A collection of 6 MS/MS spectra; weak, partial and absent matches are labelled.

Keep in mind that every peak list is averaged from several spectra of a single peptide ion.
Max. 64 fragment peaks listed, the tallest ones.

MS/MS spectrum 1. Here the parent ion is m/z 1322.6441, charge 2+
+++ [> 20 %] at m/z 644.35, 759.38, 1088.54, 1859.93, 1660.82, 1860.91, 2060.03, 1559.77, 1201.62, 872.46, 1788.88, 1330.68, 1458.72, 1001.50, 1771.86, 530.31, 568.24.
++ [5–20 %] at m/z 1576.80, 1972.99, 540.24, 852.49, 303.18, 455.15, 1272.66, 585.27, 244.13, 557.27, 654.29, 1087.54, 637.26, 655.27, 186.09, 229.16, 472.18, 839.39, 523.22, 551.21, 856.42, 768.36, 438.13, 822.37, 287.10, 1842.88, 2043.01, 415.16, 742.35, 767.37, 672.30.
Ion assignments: 303.18 is y2 +QR | 530.31 is y4 +NL | 644.35 is y5 +N | 759.38 is y6 +N[+0.9840] | 872.46 is y7 +I | 1001.50 is y8 +E | 1088.54 is y9 +S | 1201.62 is y10 +L | 1272.66 is y11 +A | 1458.72 is y13 +EG | 1559.77 is y14 +T | 1660.82 is y15 +T | 1788.88 is y16 +Q | 1859.93 is y17 +A | 1972.99 is y18 +L | 2060.03 is y19 +S | 186.09 is b2 +NA | 415.16 is b4 +ND | 472.18 is b5 +G | 585.27 is b6 +I | 672.30 is b7 +S | 856.42 is b9 +LA | 742.35 is y6-NH3 | 1771.86 is y16-NH3 | 1842.88 is y17-NH3 | 2043.01 is y19-NH3 | 455.15 is b5-NH3 | 568.24 is b6-NH3 | 654.29 is b7-H2O | 655.27 is b7-NH3 | 767.37 is b8-H2O | 768.36 is b8-NH3 | 839.39 is b9-NH3 | 557.27 is a6 | 287.10 is NDG internal | 1860.91 is y17 iso1
Candidates:
1) NANDGISLAQTTEGALSEIN[+0.9840]NNLQR, probable
2) NANDGISLAQTTEGALSEINN[+0.9840]NLQR, outside chance
The site of the modification is ambiguous.
Molecular formula: C107H178N34O44

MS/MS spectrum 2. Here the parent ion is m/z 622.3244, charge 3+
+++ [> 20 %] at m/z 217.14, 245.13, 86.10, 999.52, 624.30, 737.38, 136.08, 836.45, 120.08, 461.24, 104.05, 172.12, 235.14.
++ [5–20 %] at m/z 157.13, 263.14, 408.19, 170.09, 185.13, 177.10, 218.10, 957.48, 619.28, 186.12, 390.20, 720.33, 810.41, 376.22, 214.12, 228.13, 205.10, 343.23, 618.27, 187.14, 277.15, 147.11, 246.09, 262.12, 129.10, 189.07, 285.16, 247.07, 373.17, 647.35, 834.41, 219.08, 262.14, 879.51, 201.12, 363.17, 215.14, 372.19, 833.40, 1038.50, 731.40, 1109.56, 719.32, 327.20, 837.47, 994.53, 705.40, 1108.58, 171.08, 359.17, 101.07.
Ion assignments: 147.11 is y1 +K | 343.23 is y3 +PV | 879.51 is y8 | 994.53 is y9 +N[+0.9840] | 1109.56 is y10 +N[+0.9840] | 647.35 is y12^2+ +AL | 246.09 is b2 +NM | 359.17 is b3 +I | 129.10 is y1-H2O | 218.10 is a2 | 86.10 is L/I immonium | 101.07 is Q immonium | 104.05 is M immonium
Candidates:
1) NMINVALN[+0.9840]N[+0.9840]GTLQHPVK, favoured
2) NMIN[+0.9840]VALNN[+0.9840]GTLQHPVK, outside chance
The site of the modification is ambiguous.
Source protein: Small ribosomal subunit protein uS5 (rpsE, P0A7W1) | Residues: 70-86

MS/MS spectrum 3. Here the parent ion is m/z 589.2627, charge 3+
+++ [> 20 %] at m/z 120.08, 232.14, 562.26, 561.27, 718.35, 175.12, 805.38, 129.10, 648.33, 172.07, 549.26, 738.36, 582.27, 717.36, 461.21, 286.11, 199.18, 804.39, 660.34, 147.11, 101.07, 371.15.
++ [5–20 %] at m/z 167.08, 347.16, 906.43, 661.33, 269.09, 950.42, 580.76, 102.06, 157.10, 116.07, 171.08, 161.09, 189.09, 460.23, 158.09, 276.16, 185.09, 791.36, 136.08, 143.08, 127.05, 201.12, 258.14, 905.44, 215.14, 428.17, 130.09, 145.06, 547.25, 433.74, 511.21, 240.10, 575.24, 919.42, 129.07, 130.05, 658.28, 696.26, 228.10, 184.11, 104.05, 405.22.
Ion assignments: 175.12 is y1 +R | 232.14 is y2 +G | 347.16 is y3 +N[+0.9840] | 461.21 is y4 +N | 562.26 is y5 +T | 661.33 is y6 +V | 718.35 is y7 +G | 805.38 is y8 +S | 906.43 is y9 +T | 172.07 is b2 +NG | 286.11 is b3 +N | 158.09 is y1-NH3 | 547.25 is y11-NH3^2+ | 269.09 is b3-NH3 | 696.26 is b8-NH3 | 127.05 is SG-H2O internal | 129.10 is GV-CO internal | 145.06 is SG internal | 157.10 is GV internal | 161.09 is TS-CO internal | 167.08 is PS-H2O internal | 171.08 is TS-H2O internal | 185.09 is PS internal | 189.09 is TS internal | 201.12 is VT internal | 258.14 is GVT internal | 371.15 is PSGE internal | 428.17 is PSGEG internal | 575.24 is PSGEGF internal | 102.06 is E immonium | 120.08 is F immonium
Candidates:
1) NGNPSGEGFTSGVTNN[+0.9840]GR, secure
Molecular formula: C70H108N24O30 | Source protein: Outer membrane porin C (ompC, P06996) | Residues: 174-191

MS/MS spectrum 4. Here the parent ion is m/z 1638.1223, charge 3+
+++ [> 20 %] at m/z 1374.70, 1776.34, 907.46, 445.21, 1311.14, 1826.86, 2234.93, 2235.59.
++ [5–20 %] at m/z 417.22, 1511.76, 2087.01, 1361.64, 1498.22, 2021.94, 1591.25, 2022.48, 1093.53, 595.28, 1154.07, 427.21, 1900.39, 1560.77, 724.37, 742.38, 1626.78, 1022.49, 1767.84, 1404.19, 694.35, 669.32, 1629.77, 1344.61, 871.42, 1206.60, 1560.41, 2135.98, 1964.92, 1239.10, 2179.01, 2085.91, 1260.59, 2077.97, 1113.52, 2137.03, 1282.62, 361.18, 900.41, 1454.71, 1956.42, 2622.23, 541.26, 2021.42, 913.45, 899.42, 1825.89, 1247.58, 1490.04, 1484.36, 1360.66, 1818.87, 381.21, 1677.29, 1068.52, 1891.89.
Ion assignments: 361.18 is y3 +ADR | 595.28 is y5 +YA | 694.35 is y6 +V | 907.46 is y8 +NV | 1022.49 is y9 +D | 1093.53 is y10 +A | 1206.60 is y11 +L | 1374.70 is y13 +PA | 1511.76 is y14 +H | 1825.89 is y17 +SNL | 913.45 is y17^2+ | 2135.98 is y19 +FY | 1068.52 is y19^2+ | 1154.07 is y21^2+ +GN | 1239.10 is y23^2+ +GI | 1282.62 is y24^2+ +S | 1311.14 is y25^2+ +G | 1360.66 is y26^2+ +V | 1404.19 is y27^2+ +S | 1454.71 is y28^2+ +T | 1498.22 is y29^2+ +S | 1591.25 is y30^2+ +W | 1626.78 is y31^2+ +A | 1677.29 is y32^2+ +T | 1776.34 is y34^2+ +PT | 1826.86 is y35^2+ +T | 1900.39 is y36^2+ +F | 2021.42 is y38^2+ +NQ | 2085.91 is y39^2+ +E | 445.21 is b4 | 742.38 is b7 +PTV | 871.42 is b8 +E | 1113.52 is b10 +NQ | 1260.59 is b11 +F | 1361.64 is b12 +T | 1767.84 is y34-NH3^2+ | 1891.89 is y36-NH3^2+ | 381.21 is b4-CH4SO | 427.21 is b4-H2O | 724.37 is b7-H2O | 1344.61 is b12-NH3 | 417.22 is a4 | 541.26 is PTVEN internal | 669.32 is PTVENQ internal | 2021.94 is y38^2+ iso1
Candidates:
1) M[+15.9949]SPLPTVENQFTPTTAWSTSVGSGIGNFYSNLHPALADNVVYAADR, secure
Molecular formula: C218H327N57O71S | Source protein: Outer membrane protein assembly factor BamB (bamB, P77774) | Residues: 32-77

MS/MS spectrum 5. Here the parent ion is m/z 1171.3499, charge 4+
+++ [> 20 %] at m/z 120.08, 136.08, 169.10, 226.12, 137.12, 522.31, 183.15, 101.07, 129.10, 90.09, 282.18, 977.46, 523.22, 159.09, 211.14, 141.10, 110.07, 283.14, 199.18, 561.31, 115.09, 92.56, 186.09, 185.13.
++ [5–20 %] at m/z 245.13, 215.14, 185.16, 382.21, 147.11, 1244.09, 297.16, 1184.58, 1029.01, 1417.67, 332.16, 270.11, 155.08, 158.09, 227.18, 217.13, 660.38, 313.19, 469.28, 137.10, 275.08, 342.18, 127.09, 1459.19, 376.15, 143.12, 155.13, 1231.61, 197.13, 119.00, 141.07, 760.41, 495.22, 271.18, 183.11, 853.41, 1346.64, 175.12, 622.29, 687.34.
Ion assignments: 147.11 is y1 +K | 186.09 is b2 +NA | 129.10 is y1-H2O | 270.11 is b3-NH3 | 687.34 is b13-H2O^2+ | 158.09 is a2 | 101.07 is Q immonium | 120.08 is F immonium | 136.08 is Y immonium
Candidates:
1) NATPITNKFTN[+0.9840]TSGFAN[+0.9840]KTQDVLLVAQYQFDFGLRPSIAYTK, outside chance
2) NATPITN[+0.9840]KFTN[+0.9840]TSGFANKTQDVLLVAQYQFDFGLRPSIAYTK, outside chance
3) NATPITN[+0.9840]KFTNTSGFAN[+0.9840]KTQDVLLVAQYQFDFGLRPSIAYTK, outside chance
4) N[+0.9840]ATPITNKFTN[+0.9840]TSGFANKTQDVLLVAQYQFDFGLRPSIAYTK, outside chance
The site of the modification is ambiguous.

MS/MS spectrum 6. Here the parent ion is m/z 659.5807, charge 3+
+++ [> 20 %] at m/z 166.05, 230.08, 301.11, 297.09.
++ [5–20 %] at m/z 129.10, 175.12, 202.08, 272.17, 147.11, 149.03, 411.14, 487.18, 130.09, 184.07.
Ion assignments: 166.05 is y1 +M[+15.9949] | 297.09 is y2 +M | 411.14 is y4 +GG | 230.08 is b2 +ND | 301.11 is b3 +A | 487.18 is b5 +AD | 202.08 is a2
Candidates:
1) NDAADLGAAGGM[+15.9949]GGM[+15.9949]GGMGGMM[+15.9949], outside chance
2) NDAADLGAAGGM[+15.9949]GGMGGM[+15.9949]GGMM[+15.9949], outside chance
3) NDAADLGAAGGMGGM[+15.9949]GGM[+15.9949]GGMM[+15.9949], outside chance
4) NDAADLGAAGGM[+15.9949]GGM[+15.9949]GGMGGM[+15.9949]M, outside chance
The site of the modification is ambiguous.

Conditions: The sample under study is from Escherichia coli. Precursors were fragmented using HCD.